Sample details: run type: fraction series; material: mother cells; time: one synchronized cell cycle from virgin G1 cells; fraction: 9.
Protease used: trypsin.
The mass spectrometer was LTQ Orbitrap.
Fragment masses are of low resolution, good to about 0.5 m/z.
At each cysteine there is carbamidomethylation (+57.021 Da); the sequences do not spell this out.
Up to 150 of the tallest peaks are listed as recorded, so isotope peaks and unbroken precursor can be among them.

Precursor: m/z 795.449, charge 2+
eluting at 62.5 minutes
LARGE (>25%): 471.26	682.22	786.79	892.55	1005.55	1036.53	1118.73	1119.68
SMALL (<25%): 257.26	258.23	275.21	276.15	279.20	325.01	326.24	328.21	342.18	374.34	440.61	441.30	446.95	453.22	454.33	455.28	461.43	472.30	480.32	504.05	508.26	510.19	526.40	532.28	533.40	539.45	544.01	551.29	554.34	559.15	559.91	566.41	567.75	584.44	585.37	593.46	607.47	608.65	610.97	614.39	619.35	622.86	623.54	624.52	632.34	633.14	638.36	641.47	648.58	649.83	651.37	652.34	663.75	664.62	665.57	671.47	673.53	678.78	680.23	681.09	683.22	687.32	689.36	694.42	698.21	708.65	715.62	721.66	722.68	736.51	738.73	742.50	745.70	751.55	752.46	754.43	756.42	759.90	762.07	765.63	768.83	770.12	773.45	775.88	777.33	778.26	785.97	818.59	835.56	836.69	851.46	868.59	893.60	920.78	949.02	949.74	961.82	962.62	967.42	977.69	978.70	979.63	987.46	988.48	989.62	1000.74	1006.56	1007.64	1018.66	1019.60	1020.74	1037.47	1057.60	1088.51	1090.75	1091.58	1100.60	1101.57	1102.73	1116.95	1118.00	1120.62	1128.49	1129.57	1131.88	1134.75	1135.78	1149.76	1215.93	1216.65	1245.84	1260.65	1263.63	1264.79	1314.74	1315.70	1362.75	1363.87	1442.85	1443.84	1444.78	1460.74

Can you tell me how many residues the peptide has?
15 residues in total.

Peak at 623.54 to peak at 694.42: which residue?
The distance between the peaks is 70.88, which fits the residue mass of alanine (A), 71.04.

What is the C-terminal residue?
Lysine (K).

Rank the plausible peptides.
IVDLLGSPTAPLHEK (confident, 99%)

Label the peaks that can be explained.
623.54: y5 | 694.42: y6 | 892.55: y8 | 979.63: y9 | 1036.53: y10 | 632.34: y12++ | 328.21: b3 | 441.30: b4 | 554.34: b5 | 1314.74: b13 | 258.23: y2-H2O | 1018.66: y10-H2O | 593.46: b6-H2O | 777.33: b8-H2O or y7-H2O | 786.79: p-H2O++ | 624.52: y5 isotope | 893.60: y8 isotope | 1037.47: y10 isotope | 1315.70: b13 isotope